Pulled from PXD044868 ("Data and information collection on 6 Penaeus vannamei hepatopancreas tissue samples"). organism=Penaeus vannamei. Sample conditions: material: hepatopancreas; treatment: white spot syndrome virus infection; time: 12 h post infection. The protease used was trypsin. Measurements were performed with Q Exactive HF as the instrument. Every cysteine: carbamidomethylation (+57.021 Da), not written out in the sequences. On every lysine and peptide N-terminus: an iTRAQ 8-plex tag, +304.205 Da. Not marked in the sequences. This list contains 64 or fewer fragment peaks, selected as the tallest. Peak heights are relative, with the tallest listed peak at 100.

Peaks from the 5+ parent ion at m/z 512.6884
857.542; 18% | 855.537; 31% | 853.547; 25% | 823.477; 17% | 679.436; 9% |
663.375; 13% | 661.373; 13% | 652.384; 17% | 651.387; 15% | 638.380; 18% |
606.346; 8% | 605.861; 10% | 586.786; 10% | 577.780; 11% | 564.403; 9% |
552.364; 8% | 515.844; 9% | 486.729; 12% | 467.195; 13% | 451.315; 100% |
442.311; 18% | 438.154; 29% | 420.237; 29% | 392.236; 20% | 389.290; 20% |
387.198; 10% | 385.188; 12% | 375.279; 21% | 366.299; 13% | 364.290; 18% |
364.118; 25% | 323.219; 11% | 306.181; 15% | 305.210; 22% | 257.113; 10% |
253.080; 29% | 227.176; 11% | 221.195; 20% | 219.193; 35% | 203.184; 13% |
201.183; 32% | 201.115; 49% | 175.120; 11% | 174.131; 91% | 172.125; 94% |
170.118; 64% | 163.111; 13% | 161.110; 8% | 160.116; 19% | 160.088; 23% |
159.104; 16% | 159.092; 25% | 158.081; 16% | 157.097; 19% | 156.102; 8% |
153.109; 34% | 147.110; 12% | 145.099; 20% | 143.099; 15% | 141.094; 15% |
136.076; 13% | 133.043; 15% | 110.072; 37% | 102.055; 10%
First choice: DCPTGHLSVEEFKK [0.90]
Theoretical neutral mass: 2558.3931 Da | Mass error: +4.9 ppm | Explained intensity: 19% | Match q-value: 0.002 | Protein: Putative Ca2+ sensor (C7M84_016142, A0A423SNS5) | Residues: 37-50 | Organism: Penaeus vannamei | Precursor neutral mass: 2558.406 Da
Interpreted peaks: 102.06 is imm E, 110.07 is imm H, 133.04 is imm C(cam), 305.21 is whole tag, 420.24 is b1+, 442.31 is y2++, 451.32 is y1+, 486.73 is b6++, 515.84 is y3++, 577.78 is b8-H2O++, 586.79 is b8++